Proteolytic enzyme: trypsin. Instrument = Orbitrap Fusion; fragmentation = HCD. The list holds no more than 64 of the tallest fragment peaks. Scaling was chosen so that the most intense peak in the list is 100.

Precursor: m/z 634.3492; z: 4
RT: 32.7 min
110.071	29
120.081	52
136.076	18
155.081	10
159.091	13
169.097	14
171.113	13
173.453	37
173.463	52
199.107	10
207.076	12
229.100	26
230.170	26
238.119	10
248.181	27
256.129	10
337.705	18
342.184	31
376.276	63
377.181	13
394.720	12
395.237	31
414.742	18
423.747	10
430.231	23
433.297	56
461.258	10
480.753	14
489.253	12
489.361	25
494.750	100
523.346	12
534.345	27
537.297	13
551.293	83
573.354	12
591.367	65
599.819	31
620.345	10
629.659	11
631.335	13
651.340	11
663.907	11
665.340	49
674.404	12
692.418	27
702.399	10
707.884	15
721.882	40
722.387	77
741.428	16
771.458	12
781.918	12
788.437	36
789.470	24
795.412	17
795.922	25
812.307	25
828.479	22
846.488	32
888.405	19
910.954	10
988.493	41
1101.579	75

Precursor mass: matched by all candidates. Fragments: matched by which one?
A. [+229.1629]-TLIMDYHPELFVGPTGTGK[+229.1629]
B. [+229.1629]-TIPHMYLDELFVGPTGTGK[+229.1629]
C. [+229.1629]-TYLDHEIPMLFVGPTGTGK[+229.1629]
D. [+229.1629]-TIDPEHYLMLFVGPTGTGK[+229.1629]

C ([+229.1629]-TYLDHEIPMLFVGPTGTGK[+229.1629]). Tally of matched b and y ions: 12 for A, 12 for B, 19 for C and 13 for D.

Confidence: firm, 99%
Annotation:
ion	m/z
H immonium	110.071
F immonium	120.081
Y immonium	136.076
GP internal	155.081
PT-CO internal	171.113
PT internal	199.107
PM internal	229.100
tag ion	230.170
GPT-H2O internal	238.119
GPT internal	256.129
y5-H2O 2+	337.705
IPM internal	342.184
y1	376.276
y6 2+	395.237
y7-H2O 2+	414.742
y7 2+	423.747
b5 2+	430.231
y2	433.297
PMLF internal	489.253
b6 2+	494.750
y3	534.345
b7 2+	551.293
y4-H2O	573.354
y4	591.367
b8 2+	599.819
b9 2+	665.340
y5-H2O	674.404
y5	692.418
b10 2+	721.882
b4	722.387
y6-H2O	771.458
y6	789.470
b11 2+	795.412
y7-H2O	828.479
y7	846.488
b6	988.493
b7	1101.579